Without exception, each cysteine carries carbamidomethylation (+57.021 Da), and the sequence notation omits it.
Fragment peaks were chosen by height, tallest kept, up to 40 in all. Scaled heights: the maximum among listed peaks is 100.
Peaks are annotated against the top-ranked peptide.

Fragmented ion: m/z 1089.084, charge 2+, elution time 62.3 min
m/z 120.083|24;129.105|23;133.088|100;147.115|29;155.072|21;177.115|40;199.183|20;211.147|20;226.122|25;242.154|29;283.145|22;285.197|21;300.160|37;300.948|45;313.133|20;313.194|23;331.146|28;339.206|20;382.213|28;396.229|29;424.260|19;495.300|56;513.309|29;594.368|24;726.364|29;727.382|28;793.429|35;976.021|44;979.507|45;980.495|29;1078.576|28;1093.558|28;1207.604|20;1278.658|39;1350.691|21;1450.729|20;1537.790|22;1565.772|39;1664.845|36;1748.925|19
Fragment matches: 147.115 is y1+ +K | 793.429 is y7+ | 979.507 is y8+ +W | 1078.576 is y9+ +V | 1278.658 is y11+ +AE | 1565.772 is y14+ +DTA | 1664.845 is y15+ +V | 242.154 is b3+ +LAG | 313.194 is b4+ +A | 513.309 is b6+ +TV | 129.105 is y1-H2O+ | 396.229 is b5-H2O+ | 495.300 is b6-H2O+ | 594.368 is b7-H2O+ | 285.197 is a4+ | 300.160 is int AEV
Putative peptide: LAGATVVDTAAEVWSAEM[Oxidation]VIK
Posterior probability: 90%
Modifications: oxidation on M18
Explained intensity: 43%
Cleavages seen: 9 of 20
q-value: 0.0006
Protein: Alanine dehydrogenase (ald, A0A1D2KR64)
Protein's organism: Brochothrix thermosphacta
Observed mass: 2176.153 Da
Residues the ladder does not order: L1-G3, T5-V6, D8-A10, A11-E12, S15-I20

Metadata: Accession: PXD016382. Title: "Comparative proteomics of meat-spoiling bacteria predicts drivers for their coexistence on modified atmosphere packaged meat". Conditions of this sample: material: bacterial cells; medium: meat simulation medium; time: exponential growth phase. Digested with trypsin. Mass spectrometer Q Exactive HF-X, fragmentation HCD.